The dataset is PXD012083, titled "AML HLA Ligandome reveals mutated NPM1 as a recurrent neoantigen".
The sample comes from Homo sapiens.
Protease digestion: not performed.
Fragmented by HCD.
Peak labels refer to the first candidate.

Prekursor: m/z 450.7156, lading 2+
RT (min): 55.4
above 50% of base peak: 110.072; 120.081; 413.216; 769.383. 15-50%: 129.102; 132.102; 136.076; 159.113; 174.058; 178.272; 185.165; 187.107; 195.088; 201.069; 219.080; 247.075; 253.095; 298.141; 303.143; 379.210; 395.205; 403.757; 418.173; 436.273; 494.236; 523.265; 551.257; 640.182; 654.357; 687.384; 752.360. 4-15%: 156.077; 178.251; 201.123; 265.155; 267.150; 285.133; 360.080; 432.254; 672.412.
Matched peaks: 132.10 is y1, 413.22 is y4, 654.36 is y6, 769.38 is y7, 247.08 is b2, 201.12 is y2-H2O, 395.21 is y4-H2O, 523.27 is y5-H2O, 752.36 is y7-NH3, 219.08 is a2, 379.21 is int LQH, 494.24 is int DLQH, 110.07 is Imm-H
Top hit: MDLQHGSL
Probability: 95%
Other possibilities: none
Modifications: none
Elemental formula: C37H61N11O13S
Share of listed intensity explained: 40%
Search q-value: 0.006
Precursor neutral mass: 899.417 Da
Residues the ladder does not order: L3-Q4, H5-S7